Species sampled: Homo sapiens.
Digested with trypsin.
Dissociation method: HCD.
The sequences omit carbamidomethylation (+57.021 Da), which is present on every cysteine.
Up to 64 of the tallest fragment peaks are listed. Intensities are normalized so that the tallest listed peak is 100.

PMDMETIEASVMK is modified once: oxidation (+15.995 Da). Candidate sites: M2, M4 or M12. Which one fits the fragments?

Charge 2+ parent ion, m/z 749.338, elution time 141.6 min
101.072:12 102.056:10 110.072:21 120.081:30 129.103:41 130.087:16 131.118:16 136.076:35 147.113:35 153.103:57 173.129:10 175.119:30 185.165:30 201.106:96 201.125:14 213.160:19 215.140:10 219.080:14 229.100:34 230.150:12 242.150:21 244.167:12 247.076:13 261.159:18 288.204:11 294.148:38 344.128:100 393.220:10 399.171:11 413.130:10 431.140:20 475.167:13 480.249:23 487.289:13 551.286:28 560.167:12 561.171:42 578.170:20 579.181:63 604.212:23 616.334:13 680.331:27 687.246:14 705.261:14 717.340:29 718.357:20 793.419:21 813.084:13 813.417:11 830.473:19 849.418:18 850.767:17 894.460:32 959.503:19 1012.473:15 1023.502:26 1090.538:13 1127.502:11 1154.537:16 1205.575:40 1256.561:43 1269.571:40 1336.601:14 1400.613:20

The modification is located at M12, i.e. PMDMETIEASVM[+15.9949]K. The ion evidence from y(2) at 294.148, y(5) at 551.286 and y(8) at 894.460 matches a modified M12 and not a modification on M4. M12, not M2, is consistent with y(2) at 294.148, b(3) at 344.128 and y(11) at 1269.571.

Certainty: 99%
Ions assigned: imm E 102.056 | y(1)-H2O 129.103 | y(1)-NH3 130.087 | y(1) 147.113 | a(2) 201.106 | int. TI 215.140 | int. MD-CO 219.080 | b(2) 229.100 | y(2)-CH4SO 230.150 | int. MD 247.076 | y(2) 294.148 | b(3) 344.128 | y(3) 393.220 | b(4) 475.167 | y(4) 480.249 | y(5)-CH4SO 487.289 | y(5) 551.286 | b(5) 604.212 | y(6)-CH4SO 616.334 | y(6) 680.331 | b(6)-H2O 687.246 | b(6) 705.261 | parent-CH4SO^2+ 717.340 | y(7) 793.419 | y(8) 894.460 | y(9)-CH4SO 959.503 | y(9) 1023.502 | y(10)-CH4SO 1090.538 | y(10) 1154.537 | y(11)-CH4SO 1205.575 | y(11) 1269.571 | y(12) 1400.613